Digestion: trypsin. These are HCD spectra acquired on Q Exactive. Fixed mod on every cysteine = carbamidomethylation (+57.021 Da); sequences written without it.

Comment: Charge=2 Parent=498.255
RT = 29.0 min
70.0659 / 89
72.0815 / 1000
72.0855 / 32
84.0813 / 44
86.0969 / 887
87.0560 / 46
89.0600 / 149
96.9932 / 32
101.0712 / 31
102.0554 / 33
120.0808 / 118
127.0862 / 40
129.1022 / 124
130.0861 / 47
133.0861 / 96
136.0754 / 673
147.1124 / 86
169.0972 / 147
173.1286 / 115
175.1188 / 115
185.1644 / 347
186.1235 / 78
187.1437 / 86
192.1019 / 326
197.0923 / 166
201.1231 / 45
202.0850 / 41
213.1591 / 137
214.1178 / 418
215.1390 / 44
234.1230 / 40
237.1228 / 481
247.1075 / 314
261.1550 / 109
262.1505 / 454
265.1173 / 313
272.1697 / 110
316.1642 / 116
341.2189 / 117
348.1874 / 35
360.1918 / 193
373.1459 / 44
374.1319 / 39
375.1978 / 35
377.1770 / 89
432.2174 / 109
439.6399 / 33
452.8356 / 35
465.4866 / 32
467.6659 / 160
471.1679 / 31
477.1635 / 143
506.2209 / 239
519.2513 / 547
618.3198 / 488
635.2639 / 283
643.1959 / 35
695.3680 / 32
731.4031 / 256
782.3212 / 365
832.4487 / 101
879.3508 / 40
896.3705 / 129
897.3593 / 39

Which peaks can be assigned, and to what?
147.11 (y_1 +K), 261.16 (y_2 +N), 375.20 (y_3 +N), 432.22 (y_4 +G), 519.25 (y_5 +S), 618.32 (y_6 +V), 731.40 (y_7 +I), 832.45 (y_8 +T), 265.12 (b_2 +YT), 129.10 (y_1-H2O), 130.09 (y_1-NH3), 247.11 (b_2-H2O), 360.19 (b_3-H2O), 237.12 (a_2), 185.16 (internal IV-CO), 187.14 (internal TI-CO), 213.16 (internal IV), 215.14 (internal TI), 373.15 (internal SGNN), 72.08 (immonium V), 84.08 (immonium K-NH3), 86.10 (immonium L/I), 87.06 (immonium N), 136.08 (immonium Y)

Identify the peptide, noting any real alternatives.
YTIVSGNNK - fairly high
Another precursor seems to contribute: VNFEEDSR (2+), giving 175.12 (y_1), 214.12 (b_2), 262.15 (y_2), 377.18 (y_3), 506.22 (y_4), 635.26 (y_5), 896.37 (y_7)